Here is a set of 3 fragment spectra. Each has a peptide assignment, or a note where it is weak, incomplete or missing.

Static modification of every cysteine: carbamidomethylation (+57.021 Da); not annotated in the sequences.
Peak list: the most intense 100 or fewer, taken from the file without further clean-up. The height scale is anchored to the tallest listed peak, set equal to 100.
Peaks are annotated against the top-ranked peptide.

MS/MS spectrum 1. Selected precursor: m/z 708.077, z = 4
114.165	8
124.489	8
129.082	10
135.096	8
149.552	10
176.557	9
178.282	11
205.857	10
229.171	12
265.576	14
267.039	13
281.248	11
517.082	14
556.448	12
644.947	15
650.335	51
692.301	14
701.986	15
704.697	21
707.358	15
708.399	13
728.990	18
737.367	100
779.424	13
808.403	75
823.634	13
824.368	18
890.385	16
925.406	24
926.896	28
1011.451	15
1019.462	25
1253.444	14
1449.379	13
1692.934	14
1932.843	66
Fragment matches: y6+ at 650.335, y7+ at 737.367, y8+ at 808.403, b13++ at 824.368, b15++ at 925.406, y17++ at 926.896, b17++ at 1011.451, b16-H2O+ at 1932.843
Proposed sequence: EKLCYVALDFEQEMATAASSSSLEK plus a sodium ion in place of a proton (+21.982 Da), site not determined (40%)

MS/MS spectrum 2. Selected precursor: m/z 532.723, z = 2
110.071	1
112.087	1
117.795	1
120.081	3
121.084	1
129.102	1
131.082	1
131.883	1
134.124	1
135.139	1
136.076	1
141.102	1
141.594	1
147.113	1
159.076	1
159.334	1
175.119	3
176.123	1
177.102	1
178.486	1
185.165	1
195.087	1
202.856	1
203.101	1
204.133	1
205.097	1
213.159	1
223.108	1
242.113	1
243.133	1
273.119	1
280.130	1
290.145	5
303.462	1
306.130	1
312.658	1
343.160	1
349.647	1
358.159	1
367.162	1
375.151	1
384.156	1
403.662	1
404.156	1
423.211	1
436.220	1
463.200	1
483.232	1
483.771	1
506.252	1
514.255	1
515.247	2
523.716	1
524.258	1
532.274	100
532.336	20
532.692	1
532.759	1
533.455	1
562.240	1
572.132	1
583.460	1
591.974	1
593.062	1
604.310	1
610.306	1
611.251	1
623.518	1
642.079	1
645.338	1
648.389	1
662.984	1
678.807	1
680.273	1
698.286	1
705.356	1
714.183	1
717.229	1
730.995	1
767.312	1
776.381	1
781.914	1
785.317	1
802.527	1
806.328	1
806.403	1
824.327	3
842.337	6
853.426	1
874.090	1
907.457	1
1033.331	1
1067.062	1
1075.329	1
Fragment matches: immonium H at 110.071, immonium F at 120.081, immonium F M+1 at 121.084, b2+ at 195.087, y2-H2O+ at 205.097, y2+ at 223.108, int. SGQ at 273.119, y3+ at 280.130, b7++ at 306.130, b8++ at 349.647, y4+ at 367.162, b9-H2O++ at 384.156, parent-H2O++ at 523.716, b7+ at 611.251, b8-H2O+ at 680.273, b8+ at 698.286, b9-H2O+ at 767.312, b9+ at 785.317, b10-H2O+ at 824.327, b10+ at 842.337
Proposed sequence: HGSGSGQSSGFG (75%)

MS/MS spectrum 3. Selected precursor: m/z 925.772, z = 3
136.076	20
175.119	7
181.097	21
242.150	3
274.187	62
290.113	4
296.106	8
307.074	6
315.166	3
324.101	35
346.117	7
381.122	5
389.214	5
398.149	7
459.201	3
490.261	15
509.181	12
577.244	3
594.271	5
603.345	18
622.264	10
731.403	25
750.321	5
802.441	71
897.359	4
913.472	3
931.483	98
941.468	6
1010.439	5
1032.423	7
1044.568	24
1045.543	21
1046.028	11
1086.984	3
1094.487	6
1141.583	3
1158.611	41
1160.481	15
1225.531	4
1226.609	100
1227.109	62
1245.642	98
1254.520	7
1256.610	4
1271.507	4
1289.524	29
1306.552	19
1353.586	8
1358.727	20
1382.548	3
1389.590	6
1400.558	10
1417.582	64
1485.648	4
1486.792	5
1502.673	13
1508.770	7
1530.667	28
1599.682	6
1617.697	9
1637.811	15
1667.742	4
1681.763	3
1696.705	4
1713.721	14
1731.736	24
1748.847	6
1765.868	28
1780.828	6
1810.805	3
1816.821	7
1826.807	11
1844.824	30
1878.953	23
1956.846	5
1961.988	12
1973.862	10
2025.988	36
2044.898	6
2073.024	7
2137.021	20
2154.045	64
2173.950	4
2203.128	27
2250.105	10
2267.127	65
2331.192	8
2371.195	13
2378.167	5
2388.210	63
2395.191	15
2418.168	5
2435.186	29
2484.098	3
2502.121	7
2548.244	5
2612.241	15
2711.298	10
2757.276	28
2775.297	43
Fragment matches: immonium Y at 136.076, y1+ at 175.119, int. QL at 242.150, y2+ at 274.187, a2+ at 296.106, int. ISN at 315.166, b2+ at 324.101, int. CGQ at 346.117, b3+ at 381.122, y3+ at 389.214, int. CGQL at 459.201, y4+ at 490.261, b4+ at 509.181, a5+ at 594.271, y5+ at 603.345, b5+ at 622.264, y6+ at 731.403, b6+ at 750.321, y7+ at 802.441, b7+ at 897.359, y8-H2O+ at 913.472, y8+ at 931.483, b8+ at 1010.439, y9+ at 1044.568, y10-NH3+ at 1141.583, y10+ at 1158.611, b10-CH4SO+ at 1225.531, y21++ at 1226.609, y21++ M+1 at 1227.109, y11+ at 1245.642, b10-H2O+ at 1271.507, b10+ at 1289.524, b11-CH4SO+ at 1353.586, y12+ at 1358.727, a11+ at 1389.590, b11-NH3+ at 1400.558, b11+ at 1417.582, y13+ at 1486.792, a12+ at 1502.673, b12+ at 1530.667, b13-H2O+ at 1599.682, b13+ at 1617.697, y14+ at 1637.811, b14-CH4SO+ at 1667.742, b14-H2O+ at 1713.721, b14+ at 1731.736, y15-NH3+ at 1748.847, y15+ at 1765.868, b15-CH4SO+ at 1780.828, a15+ at 1816.821, b15-H2O+ at 1826.807, b15+ at 1844.824, y16+ at 1878.953, b16-NH3+ at 1956.846, y17-CH4SO+ at 1961.988, b16+ at 1973.862, y17+ at 2025.988, b17+ at 2044.898, y18-NH3+ at 2137.021, y18+ at 2154.045, y19-CH4SO+ at 2203.128, y19-NH3+ at 2250.105, y19+ at 2267.127, y20-CH4SO+ at 2331.192, y20-NH3+ at 2378.167, y21-CH4SO+ at 2388.210, y20+ at 2395.191, y21-NH3+ at 2435.186, b21-H2O+ at 2484.098, b21+ at 2502.121, y22-CH4SO+ at 2548.244, y22+ at 2612.241, parent+ at 2775.297
Proposed sequence: YCGQLQM(ox)IQEQISNLEAQITDVR and a sodium ion in place of a proton (+21.982 Da), position not fixed by the fragments (90%)

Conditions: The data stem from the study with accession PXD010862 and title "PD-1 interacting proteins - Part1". Sample: Mus musculus. The enzyme used for digestion was trypsin. The instrument in this experiment was Orbitrap Fusion Lumos. Processing: isotope clusters collapsed and converted to charge 1; other peaks left as measured.